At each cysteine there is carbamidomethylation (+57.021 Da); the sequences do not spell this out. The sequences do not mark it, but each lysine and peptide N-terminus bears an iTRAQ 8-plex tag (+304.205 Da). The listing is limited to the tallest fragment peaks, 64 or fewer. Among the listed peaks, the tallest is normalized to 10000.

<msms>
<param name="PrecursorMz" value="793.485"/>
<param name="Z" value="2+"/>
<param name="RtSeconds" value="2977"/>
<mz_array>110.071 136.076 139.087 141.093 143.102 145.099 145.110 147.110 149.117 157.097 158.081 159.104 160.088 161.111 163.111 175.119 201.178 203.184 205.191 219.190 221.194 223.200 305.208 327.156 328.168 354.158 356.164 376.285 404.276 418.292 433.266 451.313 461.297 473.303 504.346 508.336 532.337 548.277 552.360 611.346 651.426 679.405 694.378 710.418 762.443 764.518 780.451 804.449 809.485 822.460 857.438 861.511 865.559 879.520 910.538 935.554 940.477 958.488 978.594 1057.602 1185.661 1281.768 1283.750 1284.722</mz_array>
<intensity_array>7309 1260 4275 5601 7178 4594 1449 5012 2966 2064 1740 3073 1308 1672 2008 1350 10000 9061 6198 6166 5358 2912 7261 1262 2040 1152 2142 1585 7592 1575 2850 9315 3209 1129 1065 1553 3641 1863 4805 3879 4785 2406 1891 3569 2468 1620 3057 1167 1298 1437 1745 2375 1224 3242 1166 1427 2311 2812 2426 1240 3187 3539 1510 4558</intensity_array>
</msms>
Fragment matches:
451.31 y(1)
552.36 y(2)
651.43 y(3)
764.52 y(4)
865.56 y(5)
473.30 b(2)
822.46 b(5)
935.55 b(6)
804.45 b(5)-H2O
305.21 tag ion
Proposed sequence: PATFTIVTK
Certainty: probable, 90%
Mods: only the fixed ones | Molecular formula: C60[13C]14H124N16[15N]2O19 | Theoretical neutral mass: 1584.9701 Da | Explained intensity: 17% | Bond coverage: 6 of 8 | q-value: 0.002

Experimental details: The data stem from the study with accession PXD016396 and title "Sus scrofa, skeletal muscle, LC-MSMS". Species sampled: Sus scrofa domesticus. Sample conditions: run type: fraction series; strain: Duroc x Landrace x Large White crossbred; material: longissimus dorsi skeletal muscle; multiplexed diets: control (1.31% lysine), lysine deficiency (0.83% lysine), lysine rescue, pooled reference; fraction: 8. Digest: trypsin. Fragmentation by HCD; spectra measured on Orbitrap Fusion.